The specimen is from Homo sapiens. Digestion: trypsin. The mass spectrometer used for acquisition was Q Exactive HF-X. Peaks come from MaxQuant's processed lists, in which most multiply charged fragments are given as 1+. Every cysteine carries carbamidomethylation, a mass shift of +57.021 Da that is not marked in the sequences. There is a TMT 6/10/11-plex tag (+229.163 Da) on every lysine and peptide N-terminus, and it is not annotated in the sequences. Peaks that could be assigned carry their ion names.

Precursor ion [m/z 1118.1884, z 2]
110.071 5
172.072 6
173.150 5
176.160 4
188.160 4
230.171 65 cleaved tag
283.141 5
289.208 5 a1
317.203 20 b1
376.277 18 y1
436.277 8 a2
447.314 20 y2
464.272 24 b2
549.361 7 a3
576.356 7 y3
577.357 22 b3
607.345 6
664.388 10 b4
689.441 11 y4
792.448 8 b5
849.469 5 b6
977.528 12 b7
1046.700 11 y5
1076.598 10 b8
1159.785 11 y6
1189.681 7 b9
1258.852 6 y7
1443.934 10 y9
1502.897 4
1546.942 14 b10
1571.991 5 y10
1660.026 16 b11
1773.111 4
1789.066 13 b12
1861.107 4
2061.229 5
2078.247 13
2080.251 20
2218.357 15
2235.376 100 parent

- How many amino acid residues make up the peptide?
  14 residues.

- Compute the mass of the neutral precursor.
  The neutral mass is 2234.362 Da, from (m/z − 1.00728) × 2.

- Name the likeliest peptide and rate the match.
  #1 SFLSQGQVLKLEAK - 99%

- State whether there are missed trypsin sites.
  1: after K10.

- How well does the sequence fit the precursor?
  A theoretical m/z of 1118.1876 puts the error at +0.7 ppm.

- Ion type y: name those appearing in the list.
  y1, y2, y3, y4, y5, y6, y7, y9 and y10.

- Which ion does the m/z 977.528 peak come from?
  The ion observed at m/z 977.528 is b7. It represents the first 7 residues (SFLSQGQ), charge 1+.